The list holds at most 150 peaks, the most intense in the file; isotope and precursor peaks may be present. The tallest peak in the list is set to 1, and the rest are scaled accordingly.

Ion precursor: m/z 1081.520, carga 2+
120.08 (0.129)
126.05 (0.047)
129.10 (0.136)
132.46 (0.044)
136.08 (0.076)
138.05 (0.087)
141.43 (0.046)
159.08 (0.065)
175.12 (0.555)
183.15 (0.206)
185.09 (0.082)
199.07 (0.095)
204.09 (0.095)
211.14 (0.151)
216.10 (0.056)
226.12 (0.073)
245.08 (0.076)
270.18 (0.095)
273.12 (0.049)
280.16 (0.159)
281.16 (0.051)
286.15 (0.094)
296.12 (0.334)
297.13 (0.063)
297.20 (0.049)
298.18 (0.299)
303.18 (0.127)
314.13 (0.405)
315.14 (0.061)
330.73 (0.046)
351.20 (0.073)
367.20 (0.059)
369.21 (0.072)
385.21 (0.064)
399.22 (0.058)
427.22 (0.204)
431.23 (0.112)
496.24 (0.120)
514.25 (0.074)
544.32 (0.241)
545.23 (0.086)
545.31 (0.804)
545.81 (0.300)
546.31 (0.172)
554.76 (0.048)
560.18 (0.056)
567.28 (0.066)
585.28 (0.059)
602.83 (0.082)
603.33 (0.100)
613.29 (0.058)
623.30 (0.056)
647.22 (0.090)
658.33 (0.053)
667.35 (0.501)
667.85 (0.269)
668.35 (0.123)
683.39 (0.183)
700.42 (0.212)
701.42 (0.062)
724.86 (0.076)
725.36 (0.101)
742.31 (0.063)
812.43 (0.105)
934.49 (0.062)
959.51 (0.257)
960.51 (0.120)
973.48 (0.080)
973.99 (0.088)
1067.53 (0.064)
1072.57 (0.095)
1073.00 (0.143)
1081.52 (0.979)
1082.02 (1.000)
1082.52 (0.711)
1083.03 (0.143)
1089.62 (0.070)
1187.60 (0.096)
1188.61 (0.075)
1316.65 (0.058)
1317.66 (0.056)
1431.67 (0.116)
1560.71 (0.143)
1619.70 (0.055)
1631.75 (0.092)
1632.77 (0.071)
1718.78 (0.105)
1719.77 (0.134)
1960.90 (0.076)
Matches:
- (+42.01)-SSPLSAEDEDIFERLQQR: almost certain
Modifications: acetylation on the N-terminus
Calculated mass: 2161.0287 Da
Explained intensity: 71%
Bond coverage: 14 of 17
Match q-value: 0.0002
Ions assigned:
| m/z | ion |
|---|---|
| 120.08 | F immonium |
| 159.08 | SA internal |
| 175.12 | y1+ |
| 183.15 | PL-CO internal |
| 185.09 | SP internal |
| 199.07 | b2-H2O+ |
| 211.14 | PL internal |
| 245.08 | ED internal |
| 280.16 | SPL-H2O internal |
| 281.16 | SPL-H2O internal isotope |
| 296.12 | b3-H2O+ |
| 297.13 | b3-H2O+ isotope |
| 298.18 | SPL internal |
| 303.18 | y2+ |
| 314.13 | b3+ |
| 315.14 | b3+ isotope |
| 369.21 | PLSA internal |
| 385.21 | SPLS internal |
| 399.22 | a4+ |
| 427.22 | b4+ |
| 431.23 | y3+ |
| 496.24 | b5-H2O+ |
| 514.25 | b5+ |
| 544.32 | y4+ |
| 567.28 | b6-H2O+ |
| 585.28 | b6+ |
| 602.83 | y9++ |
| 603.33 | y9++ isotope |
| 658.33 | y10-H2O++ |
| 667.35 | y10++ |
| 667.85 | y10++ isotope |
| 668.35 | y10++ 2nd isotope |
| 683.39 | y5-NH3+ |
| 700.42 | y5+ |
| 701.42 | y5+ isotope |
| 724.86 | y11++ |
| 725.36 | y11++ isotope |
| 812.43 | y6-NH3+ |
| 973.48 | y16++ |
| 1073.00 | p-NH3++ |
| 1081.52 | p++ |
| 1082.02 | p++ isotope |
| 1082.52 | p++ 2nd isotope |
| 1083.03 | p++ 3rd isotope |
| 1089.62 | y8+ |
| 1316.65 | y10-NH3+ |
| 1317.66 | y10-NH3+ isotope |
| 1431.67 | y11-NH3+ |
| 1560.71 | y12-NH3+ |
| 1631.75 | y13-NH3+ |
| 1718.78 | y14-NH3+ |
| 1719.77 | y14-NH3+ isotope |

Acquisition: Sample conditions: material: conidial surface peptides (trypsin shaving); medium: potato dextrose agar. Protein digestion was performed with trypsin. Spectrometer: Q Exactive HF.